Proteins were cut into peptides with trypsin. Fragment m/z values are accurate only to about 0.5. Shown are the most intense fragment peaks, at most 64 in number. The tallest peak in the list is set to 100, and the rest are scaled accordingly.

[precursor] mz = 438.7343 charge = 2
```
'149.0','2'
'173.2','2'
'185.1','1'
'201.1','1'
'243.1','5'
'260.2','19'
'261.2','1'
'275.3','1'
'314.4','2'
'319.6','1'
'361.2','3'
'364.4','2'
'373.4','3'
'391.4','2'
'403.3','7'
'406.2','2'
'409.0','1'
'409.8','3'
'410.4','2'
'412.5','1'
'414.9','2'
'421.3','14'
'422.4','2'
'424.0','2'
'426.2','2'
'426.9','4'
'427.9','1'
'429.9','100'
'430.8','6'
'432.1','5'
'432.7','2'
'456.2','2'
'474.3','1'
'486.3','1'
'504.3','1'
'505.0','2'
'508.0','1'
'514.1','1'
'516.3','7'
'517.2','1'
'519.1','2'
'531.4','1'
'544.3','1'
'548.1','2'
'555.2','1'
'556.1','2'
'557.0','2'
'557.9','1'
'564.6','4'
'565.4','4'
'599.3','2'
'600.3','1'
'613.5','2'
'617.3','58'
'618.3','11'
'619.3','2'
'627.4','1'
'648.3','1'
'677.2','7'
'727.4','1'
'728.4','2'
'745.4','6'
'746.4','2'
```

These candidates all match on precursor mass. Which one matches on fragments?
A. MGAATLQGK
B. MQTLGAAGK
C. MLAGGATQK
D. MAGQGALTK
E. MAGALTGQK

MQTLGAAGK (B).

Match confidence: 99%
Assigned peaks: [(243.1, "b2-NH3"), (260.2, "b2"), (361.2, "b3"), (373.4, "y8(2+)"), (403.3, "y5"), (429.9, "precursor-H2O(2+)"), (516.3, "y6"), (517.2, "y6 13C"), (599.3, "y7-H2O"), (617.3, "y7"), (618.3, "y7 13C"), (745.4, "y8"), (746.4, "y8 13C")]